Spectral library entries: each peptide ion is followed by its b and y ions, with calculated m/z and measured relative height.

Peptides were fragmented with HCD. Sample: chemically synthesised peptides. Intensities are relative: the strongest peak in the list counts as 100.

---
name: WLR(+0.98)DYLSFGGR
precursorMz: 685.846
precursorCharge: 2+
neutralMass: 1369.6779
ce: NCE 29
moz: [232.140,289.162,300.171,436.230,457.256,523.262,572.283,636.346,799.410,914.437,1071.522,1184.606]
abundance: [3.0,27.0,34.0,21.0,7.0,54.0,2.0,42.0,38.0,100.0,54.0,11.0]
ann: ["y2","y3","b2","y4","b3","y5","b4","y6","y7","y8","y9","y10"]

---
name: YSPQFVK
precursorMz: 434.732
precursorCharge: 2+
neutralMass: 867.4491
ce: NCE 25
moz: [147.113,246.181,251.103,309.684,353.200,393.250,521.308,618.361,705.393]
abundance: [4.0,1.0,27.0,55.0,4.0,6.0,4.0,100.0,22.0]
ann: ["y1","y2","b2","y5++","y6++","y3","y4","y5","y6"]

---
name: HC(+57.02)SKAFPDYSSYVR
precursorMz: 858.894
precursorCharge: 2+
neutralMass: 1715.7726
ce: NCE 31
moz: [175.119,298.097,385.129,513.224,584.261,666.833,731.329,774.378,790.364,889.405,943.409,986.458,1133.526,1204.563,1332.658,1419.690,1579.721]
abundance: [39.0,76.0,11.0,9.0,8.0,4.0,34.0,42.0,31.0,4.0,10.0,100.0,55.0,48.0,19.0,63.0,13.0]
ann: ["y1","b2","b3","b4","b5","y11++","b6","y6","y13++","y7","b8","y8","y9","y10","y11","y12","y13"]

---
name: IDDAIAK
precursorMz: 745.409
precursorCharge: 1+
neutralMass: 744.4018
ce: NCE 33
moz: [147.113,218.150,229.118,331.234,344.145,402.271,415.182,517.298,528.266]
abundance: [14.0,35.0,28.0,19.0,97.0,13.0,100.0,9.0,10.0]
ann: ["y1","y2","b2","y3","b3","y4","b4","y5","b5"]

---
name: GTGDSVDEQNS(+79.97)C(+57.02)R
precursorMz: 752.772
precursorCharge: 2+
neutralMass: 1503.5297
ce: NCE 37
moz: [159.076,175.119,331.125,335.150,418.157,873.292,988.319]
abundance: [78.0,35.0,45.0,100.0,18.0,65.0,80.0]
ann: ["b2","y1","b4","y2","b5","y6","y7"]

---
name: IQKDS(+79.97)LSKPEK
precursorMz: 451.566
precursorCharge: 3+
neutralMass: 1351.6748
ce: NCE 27
moz: [147.113,242.150,373.208,556.273,588.335,620.303]
abundance: [47.0,51.0,41.0,100.0,23.0,50.0]
ann: ["y1","b2","y3","y9++","y5","y10++"]

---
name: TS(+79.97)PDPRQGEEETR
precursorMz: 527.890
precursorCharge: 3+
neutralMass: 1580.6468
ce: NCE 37
moz: [175.119,269.053,276.167,405.209,534.252,551.268,608.781,657.308,663.294,720.316,848.374]
abundance: [4.0,4.0,9.0,2.0,3.0,100.0,2.0,2.0,1.0,3.0,3.0]
ann: ["y1","b2","y2","y3","y4","y9++","y10++","y11++","y5","y6","y7"]

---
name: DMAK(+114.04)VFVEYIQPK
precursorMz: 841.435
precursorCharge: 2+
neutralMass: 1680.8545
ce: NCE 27
moz: [147.113,244.166,247.075,318.112,372.224,485.308,560.250,648.372,659.318,682.882,718.401,777.414,783.921,806.387,876.483,905.455,1023.551,1034.498,1122.619,1197.561,1310.645,1364.757,1435.794,1438.703]
abundance: [2.0,35.0,13.0,8.0,14.0,5.0,27.0,13.0,27.0,20.0,23.0,25.0,4.0,10.0,27.0,11.0,100.0,5.0,79.0,6.0,8.0,9.0,3.0,8.0]
ann: ["y1","y2","b2","b3","y3","y4","b4","y5","b5","y10++","y11++","y6","y12++","b6","y7","b7","y8","b8","y9","b9","b10","y10","y11","b11"]

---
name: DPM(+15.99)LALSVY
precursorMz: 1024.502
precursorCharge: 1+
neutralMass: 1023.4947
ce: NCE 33
moz: [213.087,360.122,473.206,544.244,657.328,744.360,843.428]
abundance: [2.0,43.0,56.0,100.0,28.0,9.0,1.0]
ann: ["b2","b3","b4","b5","b6","b7","b8"]

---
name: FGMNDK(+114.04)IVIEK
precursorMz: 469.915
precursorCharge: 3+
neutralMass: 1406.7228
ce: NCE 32
moz: [147.113,205.097,276.155,336.138,389.239,422.269,450.181,479.782,488.308,536.803,565.208,601.392,602.324,630.834,807.345,843.530,920.429,958.557,1019.498,1072.600]
abundance: [74.0,23.0,70.0,4.0,77.0,5.0,6.0,7.0,100.0,6.0,18.0,59.0,9.0,6.0,19.0,8.0,10.0,7.0,3.0,12.0]
ann: ["y1","b2","y2","b3","y3","y6++","b4","y7++","y4","y8++","b5","y5","y9++","y10++","b6","y6","b7","y7","b8","y8"]

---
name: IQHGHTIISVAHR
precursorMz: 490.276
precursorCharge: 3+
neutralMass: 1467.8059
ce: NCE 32
moz: [175.119,192.111,241.645,242.150,285.161,287.148,312.178,337.672,341.703,379.209,383.215,394.214,436.230,450.756,482.283,517.299,545.809,569.315,573.289,614.339,674.337,682.399,787.421,795.484,896.531,1033.590,1090.612]
abundance: [24.0,3.0,2.0,13.0,7.0,5.0,8.0,29.0,6.0,6.0,26.0,17.0,2.0,4.0,21.0,5.0,6.0,100.0,8.0,37.0,21.0,81.0,8.0,17.0,14.0,4.0,5.0]
ann: ["y1","y3++","y4++","b2","y5++","b5++","y2","b6++","y6++","b3","y3","b7++","b4","b8++","y4","y9++","y10++","y5","b5","y11++","b6","y6","b7","y7","y8","y9","y10"]